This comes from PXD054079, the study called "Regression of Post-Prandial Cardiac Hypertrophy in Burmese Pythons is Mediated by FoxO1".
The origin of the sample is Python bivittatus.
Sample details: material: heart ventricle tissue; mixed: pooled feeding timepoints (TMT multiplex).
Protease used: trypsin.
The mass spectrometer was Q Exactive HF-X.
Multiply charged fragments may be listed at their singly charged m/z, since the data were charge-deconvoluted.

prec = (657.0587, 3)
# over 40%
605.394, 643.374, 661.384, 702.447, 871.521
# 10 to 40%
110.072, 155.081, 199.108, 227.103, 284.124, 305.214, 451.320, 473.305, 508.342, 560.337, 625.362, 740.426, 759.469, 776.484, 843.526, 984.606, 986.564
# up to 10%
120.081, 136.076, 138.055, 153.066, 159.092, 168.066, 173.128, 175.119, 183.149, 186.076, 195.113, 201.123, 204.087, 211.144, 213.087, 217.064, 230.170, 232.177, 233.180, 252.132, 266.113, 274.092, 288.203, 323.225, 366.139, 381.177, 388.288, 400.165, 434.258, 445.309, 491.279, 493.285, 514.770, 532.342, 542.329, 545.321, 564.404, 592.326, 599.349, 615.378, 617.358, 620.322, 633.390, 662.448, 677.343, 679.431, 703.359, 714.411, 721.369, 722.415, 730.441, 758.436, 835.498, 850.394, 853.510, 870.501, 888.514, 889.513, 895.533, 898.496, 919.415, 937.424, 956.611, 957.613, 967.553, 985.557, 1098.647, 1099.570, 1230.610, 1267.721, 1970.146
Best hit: (+304.21)-PASTPLLPEGPPGK(+304.21)
Confidence: 0.99
Modifications: a TMTpro tag on the N-terminus and a TMTpro tag on K14; Calculated monoisotopic mass: 1968.1541 Da; Precursor error: +0.1 ppm; Matched intensity: 76%; Bond coverage: 12 of 13; Source protein: Nascent polypeptide-associated complex subunit alpha isoform X1 (NACA, A0A9F2KTL9); Order not shown by the fragments: P1-A2
Peak annotations: 155.081: int GP | 183.149: int PL-28 | 195.113: int PP | 199.108: int TP | 211.144: int PL | 227.103: int PE | 266.113: int PEG-18 | 284.124: int PEG | 305.214: intact tag | 381.177: int PEGP | 445.309: a(2) | 451.320: y(1) | 473.305: b(2) | 493.285: y(7)^2 | 508.342: y(2) | 532.342: a(3) | 542.329: b(3)-18 | 560.337: b(3) | 605.394: y(3) | 633.390: a(4) | 643.374: b(4)-18 | 661.384: b(4) | 702.447: y(4) | 730.441: a(5) | 740.426: b(5)-18 | 758.436: b(5) | 759.469: y(5) | 843.526: a(6) | 853.510: b(6)-18 | 870.501: y(6)-18 | 871.521: b(6) | 888.514: y(6) | 889.513: y(6) M+1 | 956.611: a(7) | 957.613: a(7) M+1 | 967.553: y(7)-18 | 984.606: b(7) | 985.557: y(7) | 1098.647: y(8) | 1267.721: b(10)